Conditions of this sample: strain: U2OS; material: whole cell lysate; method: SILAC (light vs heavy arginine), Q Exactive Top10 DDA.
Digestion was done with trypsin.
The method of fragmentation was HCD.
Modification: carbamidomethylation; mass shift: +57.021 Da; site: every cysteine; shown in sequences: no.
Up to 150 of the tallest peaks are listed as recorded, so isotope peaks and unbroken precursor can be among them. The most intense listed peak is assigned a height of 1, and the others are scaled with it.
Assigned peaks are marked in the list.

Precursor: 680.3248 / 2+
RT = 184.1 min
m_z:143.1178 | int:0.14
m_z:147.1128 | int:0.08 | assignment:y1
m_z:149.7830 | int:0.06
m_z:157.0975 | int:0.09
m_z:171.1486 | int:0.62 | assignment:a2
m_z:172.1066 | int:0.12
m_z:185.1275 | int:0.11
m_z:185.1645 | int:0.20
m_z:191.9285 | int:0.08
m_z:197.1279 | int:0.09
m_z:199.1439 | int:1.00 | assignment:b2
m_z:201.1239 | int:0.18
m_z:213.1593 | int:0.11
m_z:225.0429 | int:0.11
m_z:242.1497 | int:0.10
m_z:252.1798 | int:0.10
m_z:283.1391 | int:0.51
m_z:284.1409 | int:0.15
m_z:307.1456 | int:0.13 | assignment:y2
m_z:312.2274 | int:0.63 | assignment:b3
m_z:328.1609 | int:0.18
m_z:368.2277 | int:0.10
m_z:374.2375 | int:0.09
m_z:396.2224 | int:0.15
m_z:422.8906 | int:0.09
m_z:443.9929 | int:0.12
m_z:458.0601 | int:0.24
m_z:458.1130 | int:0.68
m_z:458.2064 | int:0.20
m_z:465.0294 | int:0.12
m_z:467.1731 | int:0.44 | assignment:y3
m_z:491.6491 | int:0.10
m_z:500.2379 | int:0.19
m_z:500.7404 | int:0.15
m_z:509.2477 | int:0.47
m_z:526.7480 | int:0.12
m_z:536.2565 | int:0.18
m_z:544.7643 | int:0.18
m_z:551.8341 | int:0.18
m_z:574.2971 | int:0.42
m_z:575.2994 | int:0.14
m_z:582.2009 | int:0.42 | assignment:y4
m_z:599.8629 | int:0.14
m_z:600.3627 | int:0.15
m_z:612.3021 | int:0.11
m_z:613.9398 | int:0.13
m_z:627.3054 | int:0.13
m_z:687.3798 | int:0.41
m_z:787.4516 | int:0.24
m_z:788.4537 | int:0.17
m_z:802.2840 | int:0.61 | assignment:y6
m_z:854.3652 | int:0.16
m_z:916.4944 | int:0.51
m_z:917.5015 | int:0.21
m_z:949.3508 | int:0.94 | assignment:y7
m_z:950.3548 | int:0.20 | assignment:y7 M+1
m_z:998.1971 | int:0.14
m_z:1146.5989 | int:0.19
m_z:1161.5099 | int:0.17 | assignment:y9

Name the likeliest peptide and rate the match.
{"VVLVFGYN[Deamidated]CCK": "very strong, 99%"}

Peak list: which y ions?
y1, y2, y3, y4, y6, y7 and y9.

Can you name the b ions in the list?
b2 and b3.